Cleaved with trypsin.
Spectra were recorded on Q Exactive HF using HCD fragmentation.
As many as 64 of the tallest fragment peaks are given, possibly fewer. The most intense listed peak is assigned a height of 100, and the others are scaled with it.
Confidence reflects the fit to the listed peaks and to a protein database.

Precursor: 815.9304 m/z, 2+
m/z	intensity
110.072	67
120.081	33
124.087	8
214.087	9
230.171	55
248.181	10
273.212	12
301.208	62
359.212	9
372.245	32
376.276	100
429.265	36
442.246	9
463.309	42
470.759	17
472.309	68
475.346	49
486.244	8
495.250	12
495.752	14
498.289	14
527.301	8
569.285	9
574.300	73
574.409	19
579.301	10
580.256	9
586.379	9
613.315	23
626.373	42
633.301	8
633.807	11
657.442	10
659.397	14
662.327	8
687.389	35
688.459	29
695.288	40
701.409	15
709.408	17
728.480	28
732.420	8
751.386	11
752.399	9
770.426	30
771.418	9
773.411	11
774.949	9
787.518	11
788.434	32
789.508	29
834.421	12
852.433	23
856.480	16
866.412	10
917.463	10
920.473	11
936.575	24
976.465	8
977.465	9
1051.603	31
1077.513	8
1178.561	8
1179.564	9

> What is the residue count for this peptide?
It contains 11 residues.

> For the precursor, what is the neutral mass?
That works out to 1629.846 Da: (m/z − 1.00728) × 2.

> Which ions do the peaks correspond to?
376.276 [y1], 475.346 [y2], 574.409 [y3], 688.459 [y4], 789.508 [y5], 936.575 [y6], 1051.603 [y7], 301.208 [b1], 372.245 [b2], 429.265 [b3], 580.256 [b4], 695.288 [b5], 273.212 [a1], 120.081 [immonium F], 230.171 [tag ion]

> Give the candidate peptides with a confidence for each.
(tmt)-AAGC(triox)DFTNVVK(tmt) (prob. 0.90)

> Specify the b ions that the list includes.
b1, b2, b3, b4 and b5.

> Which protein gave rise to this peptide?
2-iminobutanoate/2-iminopropanoate deaminase (Rida, P52759), residues 68 to 78 (other genes whose proteins hold it: 1).

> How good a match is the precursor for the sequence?
m/z (calc) = 815.9292; error = +1.5 ppm.

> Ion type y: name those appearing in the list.
y1, y2, y3, y4, y5, y6 and y7.